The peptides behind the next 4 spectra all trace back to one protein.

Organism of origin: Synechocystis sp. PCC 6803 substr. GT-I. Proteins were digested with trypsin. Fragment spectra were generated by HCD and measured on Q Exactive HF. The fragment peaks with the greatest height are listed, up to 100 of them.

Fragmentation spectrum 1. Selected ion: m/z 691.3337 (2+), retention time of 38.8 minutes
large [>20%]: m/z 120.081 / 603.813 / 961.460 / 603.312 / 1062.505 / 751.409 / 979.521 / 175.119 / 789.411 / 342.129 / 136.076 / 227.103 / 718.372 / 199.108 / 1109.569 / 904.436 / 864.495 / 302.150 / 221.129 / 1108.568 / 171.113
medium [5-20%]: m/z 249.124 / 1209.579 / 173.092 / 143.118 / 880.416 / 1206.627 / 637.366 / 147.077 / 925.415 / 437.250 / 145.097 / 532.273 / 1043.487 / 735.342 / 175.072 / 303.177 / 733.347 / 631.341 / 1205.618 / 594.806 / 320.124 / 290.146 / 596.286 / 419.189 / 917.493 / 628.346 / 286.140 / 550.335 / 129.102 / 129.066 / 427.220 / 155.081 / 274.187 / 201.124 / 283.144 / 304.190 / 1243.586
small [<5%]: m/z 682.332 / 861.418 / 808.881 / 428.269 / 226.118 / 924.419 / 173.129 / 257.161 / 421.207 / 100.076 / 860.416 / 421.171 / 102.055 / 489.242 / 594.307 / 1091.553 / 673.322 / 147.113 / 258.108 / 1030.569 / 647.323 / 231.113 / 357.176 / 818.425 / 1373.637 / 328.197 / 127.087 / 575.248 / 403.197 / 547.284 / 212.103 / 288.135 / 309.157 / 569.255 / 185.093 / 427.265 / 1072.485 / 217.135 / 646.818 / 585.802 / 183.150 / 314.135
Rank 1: ATFTGDASVLEDR, probability 99%
Ions assigned: 120.081 immonium F, 961.460 y(9), 1062.505 y(10), 175.119 y(1), 789.411 y(7), 718.372 y(6), 904.436 y(8), 302.150 b(3)-H2O, 1209.579 y(11), 173.092 b(2), 145.097 a(2), 532.273 y(4), 631.341 y(5), 290.146 y(2), 596.286 y(11)-H2O(2+), 419.189 y(3), 155.081 b(2)-H2O, 682.332 precursor-H2O(2+), 421.207 b(4), 421.171 int. FTGD, 102.055 immonium E, 575.248 b(6)-H2O, 403.197 b(4)-H2O

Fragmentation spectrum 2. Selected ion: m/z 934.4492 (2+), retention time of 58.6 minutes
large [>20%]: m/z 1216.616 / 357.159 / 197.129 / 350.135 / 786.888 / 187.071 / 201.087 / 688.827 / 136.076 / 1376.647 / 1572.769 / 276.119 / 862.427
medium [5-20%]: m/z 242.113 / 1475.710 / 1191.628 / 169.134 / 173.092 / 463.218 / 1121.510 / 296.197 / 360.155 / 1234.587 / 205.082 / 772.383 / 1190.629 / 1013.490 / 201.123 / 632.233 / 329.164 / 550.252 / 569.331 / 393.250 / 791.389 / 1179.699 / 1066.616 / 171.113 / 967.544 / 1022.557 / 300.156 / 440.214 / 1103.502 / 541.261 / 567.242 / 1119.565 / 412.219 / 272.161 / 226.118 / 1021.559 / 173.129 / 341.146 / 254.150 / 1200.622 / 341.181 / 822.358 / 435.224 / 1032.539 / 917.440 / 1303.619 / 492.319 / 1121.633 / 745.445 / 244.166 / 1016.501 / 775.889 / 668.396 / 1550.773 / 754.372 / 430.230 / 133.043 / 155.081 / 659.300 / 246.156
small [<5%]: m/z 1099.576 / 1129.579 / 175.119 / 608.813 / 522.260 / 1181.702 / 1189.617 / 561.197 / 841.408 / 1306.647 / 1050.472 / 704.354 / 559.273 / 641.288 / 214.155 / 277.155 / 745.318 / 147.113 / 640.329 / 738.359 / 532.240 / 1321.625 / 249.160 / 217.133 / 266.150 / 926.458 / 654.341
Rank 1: GEYLSGSQLDALSATVAEG, probability 99%
Ions assigned: 350.135 b(3), 187.071 b(2), 136.076 immonium Y, 276.119 y(3), 1475.710 b(15)-H2O, 463.218 b(4), 1121.510 b(11), 1234.587 b(12), 205.082 y(2), 550.252 b(5), 300.156 int. LDA, 1103.502 b(11)-H2O, 272.161 int. ALS, 254.150 int. ALS-H2O, 822.358 b(8), 435.224 a(4), 917.440 b(9)-H2O, 1303.619 b(13)-H2O, 522.260 a(5), 1050.472 b(10), 532.240 b(5)-H2O, 1321.625 b(13)

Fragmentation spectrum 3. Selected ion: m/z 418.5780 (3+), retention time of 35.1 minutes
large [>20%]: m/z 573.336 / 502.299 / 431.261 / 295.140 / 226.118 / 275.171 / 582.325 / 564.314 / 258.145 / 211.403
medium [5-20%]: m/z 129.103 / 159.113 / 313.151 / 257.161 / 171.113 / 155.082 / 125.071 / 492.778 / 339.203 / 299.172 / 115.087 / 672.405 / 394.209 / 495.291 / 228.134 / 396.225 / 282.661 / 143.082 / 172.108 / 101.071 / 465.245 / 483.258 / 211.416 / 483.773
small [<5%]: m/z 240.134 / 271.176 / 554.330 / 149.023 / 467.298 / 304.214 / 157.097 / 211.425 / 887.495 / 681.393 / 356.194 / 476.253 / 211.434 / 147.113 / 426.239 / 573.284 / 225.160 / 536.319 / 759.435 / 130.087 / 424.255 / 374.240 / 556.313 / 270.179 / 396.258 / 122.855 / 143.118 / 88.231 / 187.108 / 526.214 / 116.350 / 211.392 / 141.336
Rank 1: LGVPGASVAAGVQK, probability 99%
Ions assigned: 573.336 y(6), 502.299 y(5), 431.261 y(4), 226.118 int. PGA, 275.171 y(2), 582.325 b(7), 564.314 b(7)-H2O, 258.145 y(2)-NH3, 129.103 y(1)-H2O, 159.113 int. SV-CO, 313.151 int. PGAS, 257.161 y(2)-H2O, 171.113 b(2), 155.082 int. PG, 492.778 y(11)(2+), 299.172 int. VAAG, 115.087 int. AA-CO, 672.405 y(7), 495.291 b(6), 228.134 int. VQ, 143.082 int. AA, 101.071 immonium Q, 483.258 int. PGASVA, 483.773 y(11)-H2O(2+), 554.330 a(7), 467.298 a(6), 157.097 int. GV, 887.495 y(10), 681.393 b(8), 356.194 int. AGVQ, 147.113 y(1), 759.435 y(8), 130.087 y(1)-NH3, 424.255 b(5), 374.240 y(3), 556.313 y(6)-NH3, 270.179 b(3), 396.258 a(5), 143.118 a(2), 187.108 int. SV

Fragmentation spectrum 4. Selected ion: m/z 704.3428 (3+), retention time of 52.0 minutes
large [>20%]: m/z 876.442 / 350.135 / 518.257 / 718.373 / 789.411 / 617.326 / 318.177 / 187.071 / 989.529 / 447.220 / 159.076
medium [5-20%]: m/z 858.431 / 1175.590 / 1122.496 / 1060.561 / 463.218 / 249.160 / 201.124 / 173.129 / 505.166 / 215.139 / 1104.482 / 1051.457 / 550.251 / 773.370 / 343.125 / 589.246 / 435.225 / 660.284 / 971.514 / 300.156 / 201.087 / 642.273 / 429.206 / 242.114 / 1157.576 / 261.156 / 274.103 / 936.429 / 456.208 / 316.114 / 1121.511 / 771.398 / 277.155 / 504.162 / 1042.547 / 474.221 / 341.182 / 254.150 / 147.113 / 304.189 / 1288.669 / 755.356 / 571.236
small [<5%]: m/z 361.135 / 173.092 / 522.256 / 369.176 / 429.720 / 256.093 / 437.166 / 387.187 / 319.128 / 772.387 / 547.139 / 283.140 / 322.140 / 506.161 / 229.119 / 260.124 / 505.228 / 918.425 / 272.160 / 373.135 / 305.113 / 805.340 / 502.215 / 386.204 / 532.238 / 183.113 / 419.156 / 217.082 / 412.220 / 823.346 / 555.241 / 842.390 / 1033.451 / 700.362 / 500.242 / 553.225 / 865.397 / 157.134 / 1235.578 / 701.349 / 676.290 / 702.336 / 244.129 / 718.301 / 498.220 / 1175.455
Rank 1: GEYLSGSQ[Deamidated]LDALSATVAEGNK, probability 98%
Ions assigned: 876.442 y(9), 350.135 b(3), 518.257 y(5), 718.373 y(7), 789.411 y(8), 617.326 y(6), 318.177 y(3), 187.071 b(2), 989.529 y(10), 447.220 y(4), 159.076 a(2), 858.431 y(9)-H2O, 1175.590 y(12), 1122.496 b(11), 1060.561 y(11), 463.218 b(4), 249.160 int. YL-CO, 201.124 int. LS, 173.129 int. LS-CO, 1104.482 b(11)-H2O, 1051.457 b(10), 550.251 b(5), 435.225 a(4), 971.514 y(10)-H2O, 300.156 int. LDA, 201.087 int. AE, 429.206 y(4)-H2O, 242.114 int. SAT-H2O, 1157.576 y(12)-H2O, 261.156 y(2), 274.103 int. GSQ[Deamidated], 936.429 b(9), 771.398 y(8)-H2O, 277.155 int. YL, 1042.547 y(11)-H2O, 254.150 int. ALS-H2O, 147.113 y(1), 1288.669 y(13), 361.135 int. SGSQ[Deamidated], 173.092 int. AT, 522.256 a(5), 429.720 y(9)-H2O(2+), 256.093 int. GSQ[Deamidated]-H2O, 387.187 int. GSQ[Deamidated]L, 772.387 y(8)-NH3, 322.140 a(3), 229.119 int. LD, 260.124 int. SAT, 918.425 b(9)-H2O, 272.160 int. ALS, 805.340 b(8)-H2O, 386.204 y(8)-H2O(2+), 532.238 b(5)-H2O, 183.113 int. LS-H2O, 217.082 int. SQ[Deamidated], 823.346 b(8), 1033.451 b(10)-H2O, 700.362 y(7)-H2O, 500.242 y(5)-H2O, 1235.578 b(12), 701.349 y(7)-NH3, 676.290 b(7)-H2O, 244.129 y(2)-NH3

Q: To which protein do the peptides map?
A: C-phycocyanin beta subunit (cpcB, Q54714).

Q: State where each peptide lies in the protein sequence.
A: GEYLSGSQLDALSATVAEG (16-34), GEYLSGSQLDALSATVAEGNK (16-36), ATFTGDASVLEDR (96-108), LGVPGASVAAGVQK (120-133).

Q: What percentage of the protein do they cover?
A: In residues: 48 of 172, or 28%.